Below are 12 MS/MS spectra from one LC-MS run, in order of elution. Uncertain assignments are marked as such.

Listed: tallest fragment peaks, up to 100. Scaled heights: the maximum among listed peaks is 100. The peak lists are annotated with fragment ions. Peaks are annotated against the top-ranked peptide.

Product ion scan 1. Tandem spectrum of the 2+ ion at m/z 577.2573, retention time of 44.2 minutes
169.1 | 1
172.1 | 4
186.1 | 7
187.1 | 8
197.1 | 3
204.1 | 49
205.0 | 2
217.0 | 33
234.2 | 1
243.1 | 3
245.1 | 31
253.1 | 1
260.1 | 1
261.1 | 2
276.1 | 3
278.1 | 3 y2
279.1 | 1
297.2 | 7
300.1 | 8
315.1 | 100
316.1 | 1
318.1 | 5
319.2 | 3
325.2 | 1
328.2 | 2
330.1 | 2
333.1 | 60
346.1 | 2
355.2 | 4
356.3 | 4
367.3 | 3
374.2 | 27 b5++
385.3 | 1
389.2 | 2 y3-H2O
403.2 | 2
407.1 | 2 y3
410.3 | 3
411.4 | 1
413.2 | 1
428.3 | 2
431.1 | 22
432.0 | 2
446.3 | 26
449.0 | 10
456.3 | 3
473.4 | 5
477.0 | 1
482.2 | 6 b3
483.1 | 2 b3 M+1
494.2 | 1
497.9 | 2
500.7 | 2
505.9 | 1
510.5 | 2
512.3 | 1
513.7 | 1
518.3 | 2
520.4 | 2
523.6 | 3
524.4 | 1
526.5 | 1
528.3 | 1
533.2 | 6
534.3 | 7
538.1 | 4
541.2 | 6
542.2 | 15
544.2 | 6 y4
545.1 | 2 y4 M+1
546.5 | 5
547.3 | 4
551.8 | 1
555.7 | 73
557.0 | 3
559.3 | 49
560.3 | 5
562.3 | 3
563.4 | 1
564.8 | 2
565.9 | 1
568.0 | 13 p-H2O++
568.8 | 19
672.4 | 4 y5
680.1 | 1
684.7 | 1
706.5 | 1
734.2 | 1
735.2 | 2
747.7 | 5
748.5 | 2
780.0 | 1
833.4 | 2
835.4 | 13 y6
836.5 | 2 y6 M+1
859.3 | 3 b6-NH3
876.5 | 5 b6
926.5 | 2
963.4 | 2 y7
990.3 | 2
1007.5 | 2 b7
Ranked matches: {"[Carbamyl]-FQYQHEMK": "about even, 40%"}

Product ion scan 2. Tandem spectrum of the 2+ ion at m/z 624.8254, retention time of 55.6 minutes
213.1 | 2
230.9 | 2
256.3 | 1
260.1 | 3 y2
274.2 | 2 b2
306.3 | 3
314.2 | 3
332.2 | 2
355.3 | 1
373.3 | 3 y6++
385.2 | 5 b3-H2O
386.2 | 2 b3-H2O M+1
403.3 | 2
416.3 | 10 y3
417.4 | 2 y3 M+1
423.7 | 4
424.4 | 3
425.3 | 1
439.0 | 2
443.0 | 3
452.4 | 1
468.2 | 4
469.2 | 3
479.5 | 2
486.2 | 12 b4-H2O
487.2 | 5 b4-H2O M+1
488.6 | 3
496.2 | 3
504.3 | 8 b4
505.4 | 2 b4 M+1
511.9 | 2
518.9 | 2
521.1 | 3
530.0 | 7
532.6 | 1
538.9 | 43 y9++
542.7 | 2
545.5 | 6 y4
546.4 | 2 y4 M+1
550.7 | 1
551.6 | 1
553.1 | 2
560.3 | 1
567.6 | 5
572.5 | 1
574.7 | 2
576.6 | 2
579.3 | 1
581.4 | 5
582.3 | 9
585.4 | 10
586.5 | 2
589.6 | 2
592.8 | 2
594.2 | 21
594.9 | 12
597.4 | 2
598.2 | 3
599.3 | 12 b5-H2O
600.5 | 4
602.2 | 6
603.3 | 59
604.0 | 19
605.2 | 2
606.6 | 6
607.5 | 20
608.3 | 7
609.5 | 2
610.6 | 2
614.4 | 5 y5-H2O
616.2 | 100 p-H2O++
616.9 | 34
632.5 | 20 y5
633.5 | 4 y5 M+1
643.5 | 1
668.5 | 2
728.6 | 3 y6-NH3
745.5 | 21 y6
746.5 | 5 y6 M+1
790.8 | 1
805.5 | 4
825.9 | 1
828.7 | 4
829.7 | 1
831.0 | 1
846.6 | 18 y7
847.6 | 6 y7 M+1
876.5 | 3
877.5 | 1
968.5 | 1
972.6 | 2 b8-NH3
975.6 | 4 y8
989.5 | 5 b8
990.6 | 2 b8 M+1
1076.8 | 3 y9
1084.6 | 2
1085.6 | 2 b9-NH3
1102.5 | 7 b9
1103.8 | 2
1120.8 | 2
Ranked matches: {"[Carbamyl]-ETETLSERLK": "highly likely, 90%"}
Calculated mass: 1247.6357 Da | Matched intensity: 49% | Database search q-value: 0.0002 | Protein's organism: Bacillus subtilis

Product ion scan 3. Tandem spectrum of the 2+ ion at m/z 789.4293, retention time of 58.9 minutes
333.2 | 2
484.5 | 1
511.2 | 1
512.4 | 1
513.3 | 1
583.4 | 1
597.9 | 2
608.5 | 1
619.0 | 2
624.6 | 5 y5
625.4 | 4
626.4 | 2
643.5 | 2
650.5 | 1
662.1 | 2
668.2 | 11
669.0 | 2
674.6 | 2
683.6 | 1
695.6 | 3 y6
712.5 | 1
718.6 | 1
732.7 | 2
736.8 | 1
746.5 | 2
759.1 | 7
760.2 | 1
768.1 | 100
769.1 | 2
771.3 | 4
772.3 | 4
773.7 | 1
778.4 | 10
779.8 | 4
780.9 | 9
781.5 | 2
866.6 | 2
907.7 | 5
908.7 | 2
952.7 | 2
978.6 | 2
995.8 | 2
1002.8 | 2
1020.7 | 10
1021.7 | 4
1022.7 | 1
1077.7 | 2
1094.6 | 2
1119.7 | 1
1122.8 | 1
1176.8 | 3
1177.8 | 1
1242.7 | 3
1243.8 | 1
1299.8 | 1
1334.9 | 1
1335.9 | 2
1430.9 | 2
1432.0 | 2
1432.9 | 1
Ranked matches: {"VLEAAVEK[Carbamyl]AYKGEK": "less likely, 30%", "LESAGVIESRSLGMK with an M+1 precursor": "less likely, 10%"}

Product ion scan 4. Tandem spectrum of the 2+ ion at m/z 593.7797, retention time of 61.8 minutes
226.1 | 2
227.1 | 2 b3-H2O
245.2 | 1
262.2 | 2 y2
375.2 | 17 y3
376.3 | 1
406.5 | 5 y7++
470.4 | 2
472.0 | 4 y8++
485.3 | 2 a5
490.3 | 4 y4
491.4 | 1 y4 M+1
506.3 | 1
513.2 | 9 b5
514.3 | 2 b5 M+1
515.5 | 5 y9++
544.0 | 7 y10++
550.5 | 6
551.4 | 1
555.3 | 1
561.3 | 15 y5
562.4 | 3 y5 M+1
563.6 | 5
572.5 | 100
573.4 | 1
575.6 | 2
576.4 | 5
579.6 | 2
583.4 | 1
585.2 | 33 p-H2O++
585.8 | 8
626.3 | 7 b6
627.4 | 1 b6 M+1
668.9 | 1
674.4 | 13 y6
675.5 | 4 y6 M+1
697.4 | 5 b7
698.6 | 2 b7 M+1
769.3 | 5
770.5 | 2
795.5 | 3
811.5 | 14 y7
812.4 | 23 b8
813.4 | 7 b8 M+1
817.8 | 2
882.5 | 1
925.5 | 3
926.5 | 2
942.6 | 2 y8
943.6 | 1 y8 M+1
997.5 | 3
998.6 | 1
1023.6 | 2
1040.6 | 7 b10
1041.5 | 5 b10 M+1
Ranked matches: {"[Carbamyl]-GGSMHIADLDK": "highly likely, 85%"}
Calculated mass: 1185.5448 Da | Matched intensity: 55% | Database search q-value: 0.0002 | Protein's organism: Bacillus subtilis

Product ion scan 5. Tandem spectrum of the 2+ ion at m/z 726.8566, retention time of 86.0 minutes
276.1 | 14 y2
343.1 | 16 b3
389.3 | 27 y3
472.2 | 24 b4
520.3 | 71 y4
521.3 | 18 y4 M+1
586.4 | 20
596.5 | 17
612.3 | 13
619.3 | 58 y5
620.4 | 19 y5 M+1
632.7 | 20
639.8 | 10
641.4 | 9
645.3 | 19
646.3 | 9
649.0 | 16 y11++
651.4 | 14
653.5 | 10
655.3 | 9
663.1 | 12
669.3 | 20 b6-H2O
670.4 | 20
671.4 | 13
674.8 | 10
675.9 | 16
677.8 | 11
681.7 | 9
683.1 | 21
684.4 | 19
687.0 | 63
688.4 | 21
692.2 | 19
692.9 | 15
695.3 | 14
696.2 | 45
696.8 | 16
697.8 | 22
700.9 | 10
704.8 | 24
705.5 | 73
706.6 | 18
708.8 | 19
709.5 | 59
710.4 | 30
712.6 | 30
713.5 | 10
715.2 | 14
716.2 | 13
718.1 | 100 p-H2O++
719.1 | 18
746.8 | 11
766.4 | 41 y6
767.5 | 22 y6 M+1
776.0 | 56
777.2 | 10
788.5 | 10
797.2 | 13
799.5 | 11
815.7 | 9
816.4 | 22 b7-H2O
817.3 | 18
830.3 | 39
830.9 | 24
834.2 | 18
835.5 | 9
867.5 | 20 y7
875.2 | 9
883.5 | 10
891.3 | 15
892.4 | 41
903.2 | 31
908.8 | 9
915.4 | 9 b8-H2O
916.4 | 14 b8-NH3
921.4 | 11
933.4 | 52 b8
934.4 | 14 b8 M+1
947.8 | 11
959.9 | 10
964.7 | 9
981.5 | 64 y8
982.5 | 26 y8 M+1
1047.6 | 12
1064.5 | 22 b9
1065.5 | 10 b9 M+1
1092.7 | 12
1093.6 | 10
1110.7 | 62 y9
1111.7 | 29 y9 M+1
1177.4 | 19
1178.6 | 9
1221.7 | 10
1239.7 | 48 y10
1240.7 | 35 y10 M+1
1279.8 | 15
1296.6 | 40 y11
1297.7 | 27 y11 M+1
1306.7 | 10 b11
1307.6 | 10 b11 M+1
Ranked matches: {"[Carbamidomethyl]-VGEENTFVMLEK": "more likely than not, 70%"}

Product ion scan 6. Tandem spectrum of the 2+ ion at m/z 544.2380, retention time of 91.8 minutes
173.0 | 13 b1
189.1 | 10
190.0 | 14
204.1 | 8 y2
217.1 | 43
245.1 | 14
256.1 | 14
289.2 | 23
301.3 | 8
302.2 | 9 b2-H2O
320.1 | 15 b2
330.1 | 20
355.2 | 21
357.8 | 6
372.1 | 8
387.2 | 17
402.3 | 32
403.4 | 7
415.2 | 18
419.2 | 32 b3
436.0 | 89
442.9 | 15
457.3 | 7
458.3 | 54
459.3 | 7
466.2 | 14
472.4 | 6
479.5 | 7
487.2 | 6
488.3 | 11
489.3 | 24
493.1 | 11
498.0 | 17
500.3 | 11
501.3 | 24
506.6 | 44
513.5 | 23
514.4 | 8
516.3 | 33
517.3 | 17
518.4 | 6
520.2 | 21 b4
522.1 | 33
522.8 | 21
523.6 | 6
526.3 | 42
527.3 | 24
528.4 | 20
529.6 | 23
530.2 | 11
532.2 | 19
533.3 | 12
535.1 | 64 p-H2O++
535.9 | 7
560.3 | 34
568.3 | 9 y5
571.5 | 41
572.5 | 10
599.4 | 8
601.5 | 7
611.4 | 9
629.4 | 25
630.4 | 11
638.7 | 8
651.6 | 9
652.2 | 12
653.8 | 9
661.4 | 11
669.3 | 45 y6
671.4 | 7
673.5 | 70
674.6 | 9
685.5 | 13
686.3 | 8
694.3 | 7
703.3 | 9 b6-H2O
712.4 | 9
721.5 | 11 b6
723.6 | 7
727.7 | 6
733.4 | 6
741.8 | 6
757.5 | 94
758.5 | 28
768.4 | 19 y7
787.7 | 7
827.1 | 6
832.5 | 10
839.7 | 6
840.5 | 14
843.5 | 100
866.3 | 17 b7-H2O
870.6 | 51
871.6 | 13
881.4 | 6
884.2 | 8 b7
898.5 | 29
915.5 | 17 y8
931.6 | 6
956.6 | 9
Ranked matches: {"[Carbamyl]-EFVTNSYQG": "highly likely, 90%"}
Calculated mass: 1086.4618 Da | Matched intensity: 15% | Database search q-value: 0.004

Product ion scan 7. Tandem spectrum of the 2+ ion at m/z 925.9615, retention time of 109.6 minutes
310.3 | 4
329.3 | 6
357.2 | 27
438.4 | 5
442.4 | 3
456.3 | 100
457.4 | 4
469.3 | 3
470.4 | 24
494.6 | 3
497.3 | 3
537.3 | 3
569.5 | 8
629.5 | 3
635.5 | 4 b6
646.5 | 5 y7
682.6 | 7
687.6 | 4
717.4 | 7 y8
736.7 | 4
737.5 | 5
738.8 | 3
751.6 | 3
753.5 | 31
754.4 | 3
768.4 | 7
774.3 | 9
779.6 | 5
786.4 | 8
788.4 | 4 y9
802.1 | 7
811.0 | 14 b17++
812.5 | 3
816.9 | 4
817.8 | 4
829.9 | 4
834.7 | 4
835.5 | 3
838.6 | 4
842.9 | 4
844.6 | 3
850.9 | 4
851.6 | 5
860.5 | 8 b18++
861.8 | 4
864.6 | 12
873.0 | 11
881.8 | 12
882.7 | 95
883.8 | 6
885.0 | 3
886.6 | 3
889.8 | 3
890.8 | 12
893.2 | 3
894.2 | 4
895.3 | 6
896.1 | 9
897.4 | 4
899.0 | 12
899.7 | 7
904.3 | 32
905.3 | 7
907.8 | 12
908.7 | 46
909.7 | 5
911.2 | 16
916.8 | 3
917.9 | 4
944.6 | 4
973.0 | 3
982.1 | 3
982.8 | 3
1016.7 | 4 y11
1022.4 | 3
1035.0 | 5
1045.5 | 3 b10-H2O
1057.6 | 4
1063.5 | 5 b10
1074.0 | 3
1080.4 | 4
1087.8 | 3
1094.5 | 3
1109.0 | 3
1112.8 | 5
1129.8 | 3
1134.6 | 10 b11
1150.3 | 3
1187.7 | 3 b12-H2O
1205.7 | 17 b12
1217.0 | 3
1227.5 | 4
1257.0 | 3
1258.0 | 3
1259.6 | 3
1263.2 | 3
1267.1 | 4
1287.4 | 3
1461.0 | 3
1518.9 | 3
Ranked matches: {"[Carbamyl]-FSASAKEAVEAAGGTAEVI": "about even, 40%"}

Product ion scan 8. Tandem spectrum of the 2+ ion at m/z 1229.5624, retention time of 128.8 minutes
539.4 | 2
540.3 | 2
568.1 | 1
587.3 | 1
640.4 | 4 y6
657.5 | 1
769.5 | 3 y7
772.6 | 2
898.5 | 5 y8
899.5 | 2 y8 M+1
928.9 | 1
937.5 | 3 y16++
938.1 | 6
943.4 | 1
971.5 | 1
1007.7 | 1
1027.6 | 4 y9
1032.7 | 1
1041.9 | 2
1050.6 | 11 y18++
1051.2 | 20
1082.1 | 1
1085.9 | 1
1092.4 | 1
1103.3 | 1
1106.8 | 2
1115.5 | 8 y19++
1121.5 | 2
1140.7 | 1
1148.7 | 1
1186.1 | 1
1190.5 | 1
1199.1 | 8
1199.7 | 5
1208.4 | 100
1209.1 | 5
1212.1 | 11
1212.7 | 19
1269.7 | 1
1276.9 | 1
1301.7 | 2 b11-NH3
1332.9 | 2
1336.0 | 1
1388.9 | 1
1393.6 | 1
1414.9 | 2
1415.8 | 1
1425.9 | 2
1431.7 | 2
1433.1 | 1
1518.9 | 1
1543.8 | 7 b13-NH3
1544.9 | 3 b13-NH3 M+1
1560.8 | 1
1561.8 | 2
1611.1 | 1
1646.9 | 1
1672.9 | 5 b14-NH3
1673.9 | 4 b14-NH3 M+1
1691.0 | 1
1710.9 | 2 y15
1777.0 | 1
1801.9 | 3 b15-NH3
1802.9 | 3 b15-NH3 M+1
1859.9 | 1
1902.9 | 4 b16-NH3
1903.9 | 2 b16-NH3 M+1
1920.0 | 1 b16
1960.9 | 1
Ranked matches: {"[Carbamyl]-GEEPEYTALRELEEETGYTAK": "highly likely, 85%"}
Calculated mass: 2457.1183 Da | Matched intensity: 24% | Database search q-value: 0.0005 | Protein's organism: Bacillus subtilis

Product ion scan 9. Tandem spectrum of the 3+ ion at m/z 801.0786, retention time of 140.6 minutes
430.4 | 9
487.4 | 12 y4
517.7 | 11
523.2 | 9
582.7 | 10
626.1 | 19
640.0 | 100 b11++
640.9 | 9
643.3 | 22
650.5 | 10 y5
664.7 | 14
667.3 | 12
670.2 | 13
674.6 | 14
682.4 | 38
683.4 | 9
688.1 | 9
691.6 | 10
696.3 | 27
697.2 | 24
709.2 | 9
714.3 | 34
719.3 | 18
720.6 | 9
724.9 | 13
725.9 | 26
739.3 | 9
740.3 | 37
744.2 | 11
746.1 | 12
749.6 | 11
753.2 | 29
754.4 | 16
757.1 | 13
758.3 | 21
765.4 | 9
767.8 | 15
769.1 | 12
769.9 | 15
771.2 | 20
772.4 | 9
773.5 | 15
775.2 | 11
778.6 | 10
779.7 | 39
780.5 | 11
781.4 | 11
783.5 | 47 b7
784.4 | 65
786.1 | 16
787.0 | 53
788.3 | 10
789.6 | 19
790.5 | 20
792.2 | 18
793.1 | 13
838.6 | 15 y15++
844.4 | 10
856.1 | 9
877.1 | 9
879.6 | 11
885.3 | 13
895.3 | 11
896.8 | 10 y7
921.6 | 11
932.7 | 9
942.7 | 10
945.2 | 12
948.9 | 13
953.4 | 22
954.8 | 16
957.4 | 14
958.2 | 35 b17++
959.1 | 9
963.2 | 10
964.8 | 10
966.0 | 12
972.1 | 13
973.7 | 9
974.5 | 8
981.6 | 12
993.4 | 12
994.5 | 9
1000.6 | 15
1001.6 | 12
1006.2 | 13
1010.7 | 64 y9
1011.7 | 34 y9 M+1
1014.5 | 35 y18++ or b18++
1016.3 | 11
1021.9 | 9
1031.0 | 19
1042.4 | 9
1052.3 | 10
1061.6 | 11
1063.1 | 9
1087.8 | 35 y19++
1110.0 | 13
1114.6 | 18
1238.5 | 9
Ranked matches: {"[Carbamyl]-AIFLTHGHDENIGGVFYLLNK": "highly likely, 85%"}
Calculated mass: 2400.2226 Da | Matched intensity: 23% | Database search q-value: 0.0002 | Protein's organism: Bacillus subtilis

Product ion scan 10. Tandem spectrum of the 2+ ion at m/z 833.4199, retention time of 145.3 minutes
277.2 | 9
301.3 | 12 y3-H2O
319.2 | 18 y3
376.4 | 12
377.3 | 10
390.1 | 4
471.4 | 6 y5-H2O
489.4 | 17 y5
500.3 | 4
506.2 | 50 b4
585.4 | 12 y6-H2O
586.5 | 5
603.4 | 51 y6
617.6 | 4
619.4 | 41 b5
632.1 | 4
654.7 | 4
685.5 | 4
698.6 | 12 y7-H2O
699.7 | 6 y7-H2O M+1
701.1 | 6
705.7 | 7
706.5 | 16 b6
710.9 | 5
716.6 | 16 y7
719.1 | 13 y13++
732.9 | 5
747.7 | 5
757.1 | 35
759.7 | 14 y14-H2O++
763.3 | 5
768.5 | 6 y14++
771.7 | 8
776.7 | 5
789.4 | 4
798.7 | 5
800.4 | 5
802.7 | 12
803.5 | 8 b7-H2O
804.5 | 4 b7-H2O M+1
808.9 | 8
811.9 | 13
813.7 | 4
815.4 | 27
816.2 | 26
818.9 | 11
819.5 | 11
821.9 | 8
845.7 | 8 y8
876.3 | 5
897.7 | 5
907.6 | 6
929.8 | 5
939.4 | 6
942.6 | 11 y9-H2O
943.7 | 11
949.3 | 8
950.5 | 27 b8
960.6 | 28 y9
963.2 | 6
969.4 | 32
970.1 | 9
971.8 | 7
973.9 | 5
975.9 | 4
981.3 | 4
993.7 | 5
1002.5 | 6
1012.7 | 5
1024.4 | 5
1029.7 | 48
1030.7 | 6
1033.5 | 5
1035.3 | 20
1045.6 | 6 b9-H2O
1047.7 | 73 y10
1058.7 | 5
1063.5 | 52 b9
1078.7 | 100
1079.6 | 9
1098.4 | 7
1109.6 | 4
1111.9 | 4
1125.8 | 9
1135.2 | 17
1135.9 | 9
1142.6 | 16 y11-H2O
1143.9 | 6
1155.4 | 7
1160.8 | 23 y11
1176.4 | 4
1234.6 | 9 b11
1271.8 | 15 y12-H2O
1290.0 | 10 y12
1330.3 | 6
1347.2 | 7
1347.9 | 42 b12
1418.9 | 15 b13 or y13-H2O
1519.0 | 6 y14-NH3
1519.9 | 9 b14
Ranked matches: {"[Carbamyl]-SVFEISDEINGLATK": "highly likely, 90%"}
Calculated mass: 1664.8257 Da | Matched intensity: 49% | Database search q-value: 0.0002 | Protein's organism: Bacillus subtilis

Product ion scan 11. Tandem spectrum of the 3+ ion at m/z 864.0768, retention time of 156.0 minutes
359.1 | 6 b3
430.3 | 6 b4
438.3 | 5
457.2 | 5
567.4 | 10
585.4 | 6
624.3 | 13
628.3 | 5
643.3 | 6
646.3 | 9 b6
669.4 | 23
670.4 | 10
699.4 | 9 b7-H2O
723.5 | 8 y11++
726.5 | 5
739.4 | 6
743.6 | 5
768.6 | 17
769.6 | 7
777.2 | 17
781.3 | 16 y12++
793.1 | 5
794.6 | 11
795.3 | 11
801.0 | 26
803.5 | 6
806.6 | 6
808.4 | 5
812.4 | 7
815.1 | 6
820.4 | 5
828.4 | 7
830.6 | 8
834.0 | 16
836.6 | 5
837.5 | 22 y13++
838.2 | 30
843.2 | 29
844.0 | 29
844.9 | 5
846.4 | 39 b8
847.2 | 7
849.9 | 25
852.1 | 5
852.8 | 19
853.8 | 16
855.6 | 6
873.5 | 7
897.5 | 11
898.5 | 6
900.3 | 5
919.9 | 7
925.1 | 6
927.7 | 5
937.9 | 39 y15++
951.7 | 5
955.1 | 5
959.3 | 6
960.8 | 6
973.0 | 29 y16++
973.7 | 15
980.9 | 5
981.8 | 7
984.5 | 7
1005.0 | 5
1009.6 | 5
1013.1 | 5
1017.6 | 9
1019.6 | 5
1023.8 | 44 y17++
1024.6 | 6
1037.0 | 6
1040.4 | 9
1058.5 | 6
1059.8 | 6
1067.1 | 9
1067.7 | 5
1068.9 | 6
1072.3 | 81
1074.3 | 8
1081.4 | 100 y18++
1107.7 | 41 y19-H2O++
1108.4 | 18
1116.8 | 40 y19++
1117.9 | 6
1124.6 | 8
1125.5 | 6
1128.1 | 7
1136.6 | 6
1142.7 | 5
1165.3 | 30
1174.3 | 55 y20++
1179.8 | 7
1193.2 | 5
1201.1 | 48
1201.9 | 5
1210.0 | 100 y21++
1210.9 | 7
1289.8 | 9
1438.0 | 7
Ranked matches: {"[Carbamyl]-EADADTAEAIDFLEFYARQMLK": "more likely than not, 80%"}

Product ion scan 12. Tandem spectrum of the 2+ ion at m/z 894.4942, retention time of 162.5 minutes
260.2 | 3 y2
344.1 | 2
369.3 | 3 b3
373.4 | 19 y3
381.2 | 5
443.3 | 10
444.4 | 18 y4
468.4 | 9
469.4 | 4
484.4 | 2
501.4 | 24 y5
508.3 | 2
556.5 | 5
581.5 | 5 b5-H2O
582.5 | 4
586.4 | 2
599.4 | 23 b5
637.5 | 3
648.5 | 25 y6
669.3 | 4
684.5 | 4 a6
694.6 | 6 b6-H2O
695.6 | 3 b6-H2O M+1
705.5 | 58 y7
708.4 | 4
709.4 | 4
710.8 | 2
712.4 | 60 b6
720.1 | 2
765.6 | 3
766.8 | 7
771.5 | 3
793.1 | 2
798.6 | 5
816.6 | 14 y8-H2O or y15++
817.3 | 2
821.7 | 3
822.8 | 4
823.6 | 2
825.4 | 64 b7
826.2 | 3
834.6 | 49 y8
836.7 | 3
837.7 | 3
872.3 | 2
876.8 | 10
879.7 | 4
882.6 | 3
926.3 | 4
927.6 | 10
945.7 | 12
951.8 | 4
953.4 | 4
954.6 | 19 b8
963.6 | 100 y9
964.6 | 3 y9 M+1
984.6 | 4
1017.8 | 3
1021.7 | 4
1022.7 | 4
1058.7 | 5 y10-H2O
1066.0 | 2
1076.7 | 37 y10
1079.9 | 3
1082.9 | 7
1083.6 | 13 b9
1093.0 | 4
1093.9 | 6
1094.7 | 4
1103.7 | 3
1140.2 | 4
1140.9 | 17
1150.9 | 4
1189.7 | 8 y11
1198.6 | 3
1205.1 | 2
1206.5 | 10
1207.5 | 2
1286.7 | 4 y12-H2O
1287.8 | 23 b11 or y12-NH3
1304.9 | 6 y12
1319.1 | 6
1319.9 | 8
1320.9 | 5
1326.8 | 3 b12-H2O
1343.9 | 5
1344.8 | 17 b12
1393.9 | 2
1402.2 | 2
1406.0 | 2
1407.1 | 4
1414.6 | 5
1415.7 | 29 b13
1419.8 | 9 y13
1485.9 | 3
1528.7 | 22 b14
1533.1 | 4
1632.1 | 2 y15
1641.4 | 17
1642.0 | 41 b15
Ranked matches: {"[Carbamyl]-IVLDDLIEEGFGALIK": "highly likely, 90%"}
Calculated mass: 1786.9717 Da | Matched intensity: 70% | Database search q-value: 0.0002 | Protein's organism: Bacillus subtilis

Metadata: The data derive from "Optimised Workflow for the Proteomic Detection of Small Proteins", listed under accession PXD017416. The sample was prepared from Bacillus subtilis subsp. subtilis str. 168. Experimental condition: strain: 168 trp+; material: cells; extract: Lys-C digest; method: LTQ Orbitrap Elite, CID. MS/MS fragmentation: CID. Low-resolution MS/MS; allow 0.5 m/z on fragment masses.